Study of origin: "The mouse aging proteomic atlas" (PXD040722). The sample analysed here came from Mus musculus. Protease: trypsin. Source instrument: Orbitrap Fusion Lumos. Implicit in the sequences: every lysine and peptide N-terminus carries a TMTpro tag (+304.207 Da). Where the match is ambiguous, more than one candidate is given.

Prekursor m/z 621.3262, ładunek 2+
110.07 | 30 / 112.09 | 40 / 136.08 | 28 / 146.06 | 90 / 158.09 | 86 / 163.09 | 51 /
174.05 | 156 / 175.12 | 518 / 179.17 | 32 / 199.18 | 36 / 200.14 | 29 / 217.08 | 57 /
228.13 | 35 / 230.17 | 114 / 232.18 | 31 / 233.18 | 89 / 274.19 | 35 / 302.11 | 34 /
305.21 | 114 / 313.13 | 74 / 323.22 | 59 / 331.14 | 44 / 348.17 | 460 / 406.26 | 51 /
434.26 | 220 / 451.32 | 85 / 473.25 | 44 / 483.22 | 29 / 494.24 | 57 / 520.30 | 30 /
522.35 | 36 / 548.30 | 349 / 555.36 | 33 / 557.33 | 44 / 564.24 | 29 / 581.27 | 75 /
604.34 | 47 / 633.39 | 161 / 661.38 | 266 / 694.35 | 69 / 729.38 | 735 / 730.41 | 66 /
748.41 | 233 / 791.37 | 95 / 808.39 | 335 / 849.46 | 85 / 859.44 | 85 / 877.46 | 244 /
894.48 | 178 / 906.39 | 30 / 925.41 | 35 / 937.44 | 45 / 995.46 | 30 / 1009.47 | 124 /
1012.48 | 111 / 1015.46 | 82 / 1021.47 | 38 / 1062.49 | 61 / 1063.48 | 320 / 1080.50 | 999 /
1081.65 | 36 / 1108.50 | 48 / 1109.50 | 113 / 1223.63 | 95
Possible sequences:
1. ENISEW[Trp->Kynurenin]R - fairly high
Modified residues: oxidation to kynurenine on W6 | Molecular formula: C47[13C]7H85N13[15N]2O18 | Calculated mass: 1240.6373 Da | Error: +0.5 ppm | Share of listed intensity explained: 47% | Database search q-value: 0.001 | Precursor neutral mass: 1240.638 Da
Fragment annotation: imm. R-NH3 112.09; y1-NH3 158.09; y1 175.12; int NI-CO 200.14; int SE 217.08; int NI 228.13; intact tag 305.21; y2-NH3 348.17; a1 406.26; b1 434.26; y3 494.24; a2 520.30; b2 548.30; y4-NH3 564.24; y4 581.27; a3 633.39; b3 661.38; y5 694.35; b4-H2O 730.41; b4 748.41; y6-NH3 791.37; y6 808.39; a5 849.46; b5-H2O 859.44; b5 877.46